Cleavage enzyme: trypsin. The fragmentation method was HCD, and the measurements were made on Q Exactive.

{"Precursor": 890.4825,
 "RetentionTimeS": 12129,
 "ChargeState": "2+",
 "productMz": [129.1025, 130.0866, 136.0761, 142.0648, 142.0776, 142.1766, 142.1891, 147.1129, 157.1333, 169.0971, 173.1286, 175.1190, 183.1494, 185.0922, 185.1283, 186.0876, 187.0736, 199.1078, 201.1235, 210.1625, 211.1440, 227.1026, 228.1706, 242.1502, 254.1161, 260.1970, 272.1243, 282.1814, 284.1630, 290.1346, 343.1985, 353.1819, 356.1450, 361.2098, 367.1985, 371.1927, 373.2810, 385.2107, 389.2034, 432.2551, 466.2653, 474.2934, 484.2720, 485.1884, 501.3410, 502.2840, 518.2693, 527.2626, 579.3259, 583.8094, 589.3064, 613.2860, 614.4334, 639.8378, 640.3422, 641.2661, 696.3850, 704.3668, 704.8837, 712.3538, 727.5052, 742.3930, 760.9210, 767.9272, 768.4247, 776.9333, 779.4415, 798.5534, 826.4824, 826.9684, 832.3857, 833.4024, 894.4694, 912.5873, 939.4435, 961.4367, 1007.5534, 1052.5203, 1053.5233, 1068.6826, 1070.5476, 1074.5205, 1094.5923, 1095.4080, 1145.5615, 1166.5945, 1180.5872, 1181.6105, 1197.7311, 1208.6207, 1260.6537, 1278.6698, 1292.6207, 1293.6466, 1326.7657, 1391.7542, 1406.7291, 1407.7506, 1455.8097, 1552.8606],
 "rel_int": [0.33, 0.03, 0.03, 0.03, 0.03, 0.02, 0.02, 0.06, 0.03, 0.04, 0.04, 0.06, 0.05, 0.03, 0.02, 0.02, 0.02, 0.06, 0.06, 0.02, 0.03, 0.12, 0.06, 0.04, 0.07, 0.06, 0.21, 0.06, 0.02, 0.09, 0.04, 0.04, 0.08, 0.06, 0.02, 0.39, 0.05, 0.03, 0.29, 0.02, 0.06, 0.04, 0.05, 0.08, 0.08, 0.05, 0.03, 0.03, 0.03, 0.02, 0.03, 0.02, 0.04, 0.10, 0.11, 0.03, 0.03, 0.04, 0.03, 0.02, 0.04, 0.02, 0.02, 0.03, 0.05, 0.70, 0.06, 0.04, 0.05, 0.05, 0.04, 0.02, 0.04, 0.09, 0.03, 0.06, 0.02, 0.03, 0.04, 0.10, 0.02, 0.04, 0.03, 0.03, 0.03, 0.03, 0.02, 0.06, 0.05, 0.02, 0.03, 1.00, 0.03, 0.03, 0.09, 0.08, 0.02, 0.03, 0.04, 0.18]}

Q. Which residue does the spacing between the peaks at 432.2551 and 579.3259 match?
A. Subtraction gives 147.0708, which matches the residue mass of phenylalanine (F) (147.0684).

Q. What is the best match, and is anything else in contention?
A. STTVIPSSLDTVFASVR (prob. 0.99)

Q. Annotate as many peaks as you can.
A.
175.1190 → y1
432.2551 → y4
579.3259 → y5
779.4415 → y7
894.4694 → y8
1007.5534 → y9
1094.5923 → y10
1181.6105 → y11
1278.6698 → y12
639.8378 → y12++
1391.7542 → y13
696.3850 → y13++
290.1346 → b3
389.2034 → b4
502.2840 → b5
1260.6537 → y12-H2O
272.1243 → b3-H2O
371.1927 → b4-H2O
484.2720 → b5-H2O
361.2098 → a4
474.2934 → a5
385.2107 → int(IPSS)
640.3422 → y12++ M+1
Probably mixed in: KVPEEEGVNALIQLIK (2+), giving y1 147.1129, b2 228.1706, y2 260.1970, y3 373.2810, y4 501.3410, b6 712.3538, y6 727.5052, y8 912.5873, b10 1053.5233, y10 1068.6826, y12 1326.7657, b13 1407.7506, y13 1455.8097, y14 1552.8606